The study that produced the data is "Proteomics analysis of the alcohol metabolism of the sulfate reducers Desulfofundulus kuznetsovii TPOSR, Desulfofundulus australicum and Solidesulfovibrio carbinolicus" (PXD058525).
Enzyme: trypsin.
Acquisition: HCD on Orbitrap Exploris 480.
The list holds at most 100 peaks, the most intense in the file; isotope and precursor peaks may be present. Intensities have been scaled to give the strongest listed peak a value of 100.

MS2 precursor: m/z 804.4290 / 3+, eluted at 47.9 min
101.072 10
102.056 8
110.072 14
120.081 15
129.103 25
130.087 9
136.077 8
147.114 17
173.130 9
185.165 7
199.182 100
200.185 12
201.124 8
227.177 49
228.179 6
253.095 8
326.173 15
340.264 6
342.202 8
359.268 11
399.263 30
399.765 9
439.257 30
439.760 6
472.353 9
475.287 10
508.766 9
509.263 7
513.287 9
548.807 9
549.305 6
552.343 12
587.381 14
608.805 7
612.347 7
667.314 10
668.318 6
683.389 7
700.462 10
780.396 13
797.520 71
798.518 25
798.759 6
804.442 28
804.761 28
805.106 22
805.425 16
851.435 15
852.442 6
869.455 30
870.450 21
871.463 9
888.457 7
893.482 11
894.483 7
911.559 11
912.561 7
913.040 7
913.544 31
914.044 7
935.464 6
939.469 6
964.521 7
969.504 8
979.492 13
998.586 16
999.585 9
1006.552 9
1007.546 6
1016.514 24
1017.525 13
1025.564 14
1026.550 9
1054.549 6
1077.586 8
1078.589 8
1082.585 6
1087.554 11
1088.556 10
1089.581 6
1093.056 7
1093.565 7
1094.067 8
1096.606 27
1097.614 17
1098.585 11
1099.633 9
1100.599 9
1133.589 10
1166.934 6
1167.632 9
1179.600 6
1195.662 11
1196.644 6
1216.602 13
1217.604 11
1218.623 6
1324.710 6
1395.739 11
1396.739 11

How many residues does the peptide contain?
23 amino acid residues.

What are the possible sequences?
LLELDRVADAVEAFGEAHGLSAK
Conf.: confident

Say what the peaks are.
imm E at 102.056; imm H at 110.072; imm F at 120.081; y1-18 at 129.103; y1-17 at 130.087; y1 at 147.114; a2 at 199.182; a2 M+1 at 200.185; y2-17 at 201.124; b2 at 227.177; b2 M+1 at 228.179; y7(2+) at 342.202; y5 at 475.287; y10(2+) at 508.766; y10(2+) M+1 at 509.263; b9(2+) at 513.287; b10(2+) at 548.807; b10(2+) M+1 at 549.305; y12(2+) at 608.805; y6 at 612.347; y7 at 683.389; precursor-17(3+) at 798.759; y9-18 at 851.435; y9-18 M+1 at 852.442; y9 at 869.455; y9 M+1 at 870.450; y10 at 1016.514; y10 M+1 at 1017.525; b9 at 1025.564; b10-18 at 1078.589; y11 at 1087.554; y11 M+1 at 1088.556; y21(2+) at 1093.056; y21(2+) M+1 at 1093.565; y21(2+) M+2 at 1094.067; b10 at 1096.606; b10 M+1 at 1097.614; b11 at 1195.662; y12 at 1216.602; y12 M+1 at 1217.604; b12 at 1324.710; b13 at 1395.739; b13 M+1 at 1396.739

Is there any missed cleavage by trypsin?
1 missed, following R6.

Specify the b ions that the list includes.
b2, b9, b10, b11, b12 and b13.